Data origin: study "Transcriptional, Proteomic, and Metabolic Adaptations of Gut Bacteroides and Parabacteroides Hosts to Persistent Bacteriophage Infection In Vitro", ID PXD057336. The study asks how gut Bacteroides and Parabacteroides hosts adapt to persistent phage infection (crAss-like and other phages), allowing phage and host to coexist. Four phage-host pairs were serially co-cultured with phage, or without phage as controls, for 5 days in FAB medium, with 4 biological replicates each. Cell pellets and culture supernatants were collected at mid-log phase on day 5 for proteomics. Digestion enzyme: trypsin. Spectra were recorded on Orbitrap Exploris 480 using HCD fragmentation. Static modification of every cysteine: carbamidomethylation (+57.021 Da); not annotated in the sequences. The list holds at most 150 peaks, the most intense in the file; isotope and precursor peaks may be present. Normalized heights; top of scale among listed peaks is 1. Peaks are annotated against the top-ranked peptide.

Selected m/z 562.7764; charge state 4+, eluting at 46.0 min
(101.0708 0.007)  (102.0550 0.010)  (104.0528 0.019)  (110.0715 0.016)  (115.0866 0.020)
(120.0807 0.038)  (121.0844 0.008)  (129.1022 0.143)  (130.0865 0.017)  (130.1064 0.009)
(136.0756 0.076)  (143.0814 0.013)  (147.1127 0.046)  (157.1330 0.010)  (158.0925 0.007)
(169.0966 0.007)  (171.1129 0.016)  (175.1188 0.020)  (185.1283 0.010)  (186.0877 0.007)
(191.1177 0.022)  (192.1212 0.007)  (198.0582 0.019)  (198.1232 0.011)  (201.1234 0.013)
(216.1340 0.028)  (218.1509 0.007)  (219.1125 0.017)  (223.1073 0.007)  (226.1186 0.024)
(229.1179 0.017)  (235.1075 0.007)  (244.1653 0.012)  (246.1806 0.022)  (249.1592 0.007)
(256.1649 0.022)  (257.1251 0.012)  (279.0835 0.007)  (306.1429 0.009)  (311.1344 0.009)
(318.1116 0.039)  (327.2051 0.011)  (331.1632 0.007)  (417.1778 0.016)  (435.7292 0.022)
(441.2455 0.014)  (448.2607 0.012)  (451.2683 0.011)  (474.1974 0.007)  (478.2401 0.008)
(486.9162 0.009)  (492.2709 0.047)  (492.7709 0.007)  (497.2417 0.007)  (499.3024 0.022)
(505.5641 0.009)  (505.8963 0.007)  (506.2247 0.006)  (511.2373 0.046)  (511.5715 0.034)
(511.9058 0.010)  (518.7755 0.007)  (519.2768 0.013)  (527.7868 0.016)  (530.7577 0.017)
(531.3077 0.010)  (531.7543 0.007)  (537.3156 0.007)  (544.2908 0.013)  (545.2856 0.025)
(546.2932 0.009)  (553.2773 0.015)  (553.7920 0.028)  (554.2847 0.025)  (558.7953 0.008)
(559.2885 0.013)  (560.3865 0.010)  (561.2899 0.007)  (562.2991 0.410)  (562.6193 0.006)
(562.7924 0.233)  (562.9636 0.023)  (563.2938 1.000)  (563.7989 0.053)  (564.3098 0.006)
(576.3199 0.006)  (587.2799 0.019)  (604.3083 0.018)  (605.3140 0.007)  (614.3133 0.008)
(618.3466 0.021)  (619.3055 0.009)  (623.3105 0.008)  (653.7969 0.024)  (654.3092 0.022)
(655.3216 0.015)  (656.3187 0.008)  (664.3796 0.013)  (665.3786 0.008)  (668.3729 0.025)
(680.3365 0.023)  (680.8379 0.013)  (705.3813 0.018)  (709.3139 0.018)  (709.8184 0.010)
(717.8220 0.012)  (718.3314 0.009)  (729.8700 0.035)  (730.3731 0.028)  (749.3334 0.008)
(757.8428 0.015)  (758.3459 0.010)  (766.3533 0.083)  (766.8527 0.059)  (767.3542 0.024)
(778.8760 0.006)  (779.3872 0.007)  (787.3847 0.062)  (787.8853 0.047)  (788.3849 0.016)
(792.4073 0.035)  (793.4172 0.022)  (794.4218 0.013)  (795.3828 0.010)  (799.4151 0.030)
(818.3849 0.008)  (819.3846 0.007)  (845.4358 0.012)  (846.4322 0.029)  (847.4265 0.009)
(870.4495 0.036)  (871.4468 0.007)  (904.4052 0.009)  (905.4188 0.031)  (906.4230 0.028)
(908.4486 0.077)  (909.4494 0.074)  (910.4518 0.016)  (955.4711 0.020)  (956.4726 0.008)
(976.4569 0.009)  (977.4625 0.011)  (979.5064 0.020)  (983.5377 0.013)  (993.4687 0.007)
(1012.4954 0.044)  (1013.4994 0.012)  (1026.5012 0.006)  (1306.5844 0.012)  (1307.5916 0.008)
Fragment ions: 147.1127 is y1, 619.3055 is y5, 1306.5844 is y11, 653.7969 is y11^2, 717.8220 is y12^2, 766.3533 is y13^2, 511.2373 is y13^3, 185.1283 is b2, 441.2455 is b5, 604.3083 is b6, 129.1022 is y1-H2O, 130.0865 is y1-NH3, 709.3139 is y12-NH3^2, 757.8428 is y13-NH3^2, 587.2799 is b6-NH3, 157.1330 is a2, 257.1251 is internal ANA, 306.1429 is internal AAY, 101.0708 is Imm-Q, 136.0756 is Imm-Y, 130.1064 is y1-H2O+i, 511.5715 is y13^3+i, 511.9058 is y13^3+2i, 605.3140 is b6+i, 709.8184 is y12-NH3^2+i, 758.3459 is y13-NH3^2+i, 766.8527 is y13^2+i, 767.3542 is y13^2+2i, 1307.5916 is y11+i
First choice: LANAAYIPQN[Deamidated]DNTNKTDQQK, probability 35%; else LANAAYIPQNDN[Deamidated]TNKTDQQK, probability 25%; else LANAAYIPQNDNTN[Deamidated]KTDQQK, probability 25%